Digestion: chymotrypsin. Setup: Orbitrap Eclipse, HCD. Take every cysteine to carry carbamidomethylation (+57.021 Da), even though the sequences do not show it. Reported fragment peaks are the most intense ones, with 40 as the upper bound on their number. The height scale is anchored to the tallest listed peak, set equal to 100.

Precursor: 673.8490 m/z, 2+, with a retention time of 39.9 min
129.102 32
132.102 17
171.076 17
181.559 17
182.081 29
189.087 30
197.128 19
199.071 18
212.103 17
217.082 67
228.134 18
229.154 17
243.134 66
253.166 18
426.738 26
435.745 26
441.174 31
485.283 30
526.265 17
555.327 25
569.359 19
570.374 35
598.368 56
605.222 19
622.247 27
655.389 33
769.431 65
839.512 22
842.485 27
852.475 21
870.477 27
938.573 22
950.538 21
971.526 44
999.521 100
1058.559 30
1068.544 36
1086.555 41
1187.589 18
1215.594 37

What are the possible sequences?
IRSQIGNTESEL (99%)

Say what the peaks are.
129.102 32 n/a
132.102 17 y1
171.076 17 n/a
181.559 17 n/a
182.081 29 n/a
189.087 30 internal ES-CO
197.128 19 n/a
199.071 18 internal ES-H2O
212.103 17 n/a
217.082 67 internal ES
228.134 18 n/a
229.154 17 n/a
243.134 66 y2-H2O
253.166 18 b2-NH3
426.738 26 b8-H2O^2
435.745 26 b8^2
441.174 31 n/a
485.283 30 b4
526.265 17 n/a
555.327 25 n/a
569.359 19 n/a
570.374 35 a5
598.368 56 b5
605.222 19 n/a
622.247 27 n/a
655.389 33 b6
769.431 65 b7
839.512 22 n/a
842.485 27 a8
852.475 21 b8-H2O
870.477 27 b8
938.573 22 n/a
950.538 21 n/a
971.526 44 a9
999.521 100 b9
1058.559 30 a10
1068.544 36 b10-H2O
1086.555 41 b10
1187.589 18 n/a
1215.594 37 b11

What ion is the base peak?
The signal at m/z 999.521 corresponds to b9, namely the first 9 residues (IRSQIGNTE), charge 1+.

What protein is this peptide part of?
Ganglioside-induced differentiation-associated protein 1 (GDAP1, Q8TB36), residues 160 to 171.

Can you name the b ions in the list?
b4, b5, b6, b7, b8, b9, b10 and b11.